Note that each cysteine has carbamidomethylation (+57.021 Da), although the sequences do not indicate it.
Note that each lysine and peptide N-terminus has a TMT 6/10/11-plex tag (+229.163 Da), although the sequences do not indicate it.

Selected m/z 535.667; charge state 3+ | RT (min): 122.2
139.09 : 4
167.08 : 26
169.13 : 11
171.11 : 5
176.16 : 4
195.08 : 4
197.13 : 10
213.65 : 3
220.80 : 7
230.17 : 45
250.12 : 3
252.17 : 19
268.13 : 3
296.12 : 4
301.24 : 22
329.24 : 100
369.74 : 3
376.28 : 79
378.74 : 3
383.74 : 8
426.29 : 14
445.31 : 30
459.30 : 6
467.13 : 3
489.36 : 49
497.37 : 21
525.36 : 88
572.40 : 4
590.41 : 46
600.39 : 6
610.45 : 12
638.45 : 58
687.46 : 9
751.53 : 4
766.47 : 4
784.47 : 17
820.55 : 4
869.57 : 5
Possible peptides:
  VPVLIS(+79.97)PTLK: high, 99%
Formula: C67[13C]8H132N13[15N]2O20P
Theoretical neutral mass: 1603.9720 Da
Matched intensity: 79%
Cleavages seen: 9 of 9
Source protein: Tyrosine-protein kinase ABL2 (Abl2, Q4JIM5)
Protein positions: 931-940
Residues whose order the peaks leave open: none
Peaks accounted for:
376.28,y1+
489.36,y2+
590.41,y3+
687.46,y4+
329.24,b1+
426.29,b2+
525.36,b3+
638.45,b4+
751.53,b5+
572.40,y3-H2O+
378.74,y5-H3PO4++
869.57,y6-H3PO4+
820.55,b6-H3PO4+
301.24,a1+
497.37,a3+
610.45,a4+
169.13,internal PV-CO
197.13,internal PV
230.17,cleaved tag

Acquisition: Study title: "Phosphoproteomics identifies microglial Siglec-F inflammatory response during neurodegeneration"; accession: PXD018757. Sample source (organism): Mus musculus. The proteins were cleaved with trypsin. Ions fragmented via HCD.